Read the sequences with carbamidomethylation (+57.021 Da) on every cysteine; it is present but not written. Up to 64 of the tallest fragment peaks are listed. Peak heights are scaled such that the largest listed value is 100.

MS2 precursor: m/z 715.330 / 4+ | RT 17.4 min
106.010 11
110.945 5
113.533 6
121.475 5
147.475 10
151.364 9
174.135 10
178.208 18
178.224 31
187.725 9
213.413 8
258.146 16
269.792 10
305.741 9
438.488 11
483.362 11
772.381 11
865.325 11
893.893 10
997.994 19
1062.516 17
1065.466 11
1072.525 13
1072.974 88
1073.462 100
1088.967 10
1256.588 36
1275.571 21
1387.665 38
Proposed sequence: RHLATHAEPGQEQAEPPQECVECGK
Conf.: weak
Observed mass: 2857.291 Da
Fragment assignments: [(174.135, "c1"), (772.381, "c14^2"), (865.325, "z7"), (997.994, "c18^2"), (1062.516, "c19^2"), (1256.588, "c22^2")]

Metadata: Sample conditions: run type: standard; material: synthetic tryptic peptide pool. Mass spectrometer: Orbitrap Fusion ETD. Fragmentation method: ETD. Material: synthetic peptides.